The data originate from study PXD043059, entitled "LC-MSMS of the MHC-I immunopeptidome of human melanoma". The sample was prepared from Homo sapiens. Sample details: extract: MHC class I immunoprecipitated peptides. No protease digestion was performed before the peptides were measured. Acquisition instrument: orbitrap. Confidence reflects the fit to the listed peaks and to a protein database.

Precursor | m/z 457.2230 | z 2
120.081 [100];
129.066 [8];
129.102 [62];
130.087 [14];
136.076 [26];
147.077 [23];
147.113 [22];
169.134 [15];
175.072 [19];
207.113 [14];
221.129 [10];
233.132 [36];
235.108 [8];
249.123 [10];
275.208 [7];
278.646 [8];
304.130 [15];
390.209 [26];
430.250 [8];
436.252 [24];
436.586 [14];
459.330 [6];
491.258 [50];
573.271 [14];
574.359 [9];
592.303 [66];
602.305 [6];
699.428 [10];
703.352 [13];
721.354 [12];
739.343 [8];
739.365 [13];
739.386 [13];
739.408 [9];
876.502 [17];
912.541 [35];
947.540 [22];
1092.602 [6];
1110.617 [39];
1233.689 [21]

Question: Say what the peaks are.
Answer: 390.209 [y4]; 491.258 [y5 +T]; 592.303 [y6 +T]; 739.365 [y7 +F]; 175.072 [b2 +SS]; 721.354 [y7-H2O]; 304.130 [b3-H2O]; 147.077 [a2]; 120.081 [imm(F)]

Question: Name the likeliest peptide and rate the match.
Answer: SSFTTGASR (almost certain, 99%)

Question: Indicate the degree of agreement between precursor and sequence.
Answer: Since the calculated m/z is 457.2223, the error works out to +1.5 ppm.

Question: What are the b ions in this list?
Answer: b2.

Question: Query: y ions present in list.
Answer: y4, y5, y6 and y7.